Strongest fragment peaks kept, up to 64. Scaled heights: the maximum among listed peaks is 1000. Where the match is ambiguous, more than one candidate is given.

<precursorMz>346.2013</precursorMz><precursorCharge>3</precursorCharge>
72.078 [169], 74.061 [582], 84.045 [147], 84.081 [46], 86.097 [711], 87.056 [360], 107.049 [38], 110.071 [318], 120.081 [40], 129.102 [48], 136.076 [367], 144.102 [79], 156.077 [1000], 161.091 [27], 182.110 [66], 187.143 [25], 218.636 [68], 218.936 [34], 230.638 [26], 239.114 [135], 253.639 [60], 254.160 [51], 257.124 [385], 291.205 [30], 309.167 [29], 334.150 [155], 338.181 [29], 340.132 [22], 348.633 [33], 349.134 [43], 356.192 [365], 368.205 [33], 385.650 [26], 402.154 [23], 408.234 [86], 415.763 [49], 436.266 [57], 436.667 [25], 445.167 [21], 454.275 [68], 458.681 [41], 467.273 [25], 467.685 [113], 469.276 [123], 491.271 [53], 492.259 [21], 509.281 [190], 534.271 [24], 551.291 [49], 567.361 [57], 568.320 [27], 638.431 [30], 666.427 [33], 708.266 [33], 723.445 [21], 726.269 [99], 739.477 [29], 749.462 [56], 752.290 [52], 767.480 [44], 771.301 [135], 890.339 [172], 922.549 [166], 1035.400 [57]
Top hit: NPRVTIVTH (99%)
PTMs: none
Calculated mass: 1035.5825 Da
Error: -0.4 ppm
Explained intensity: 60%
Species: Homo sapiens
Order not fixed by the main ion series: P2-R3
Identified fragments:
74.061  imm. T
86.097  imm. L/I
87.056  a1
110.071  imm. H
156.077  y1
239.114  y2-H2O
254.160  internal PR
257.124  y2
338.181  y3-H2O
356.192  y3
368.205  b3
454.275  internal PRVT
467.273  b4
469.276  y4
551.291  b5-NH3
567.361  internal PRVTI
568.320  b5
666.427  internal PRVTIV
922.549  y8

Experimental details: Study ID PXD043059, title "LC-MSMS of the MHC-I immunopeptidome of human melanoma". Origin (species): Homo sapiens. Conditions of this sample: extract: MHC class I immunoprecipitated peptides. Enzyme: none (no digestion step). Instrument of acquisition: orbitrap.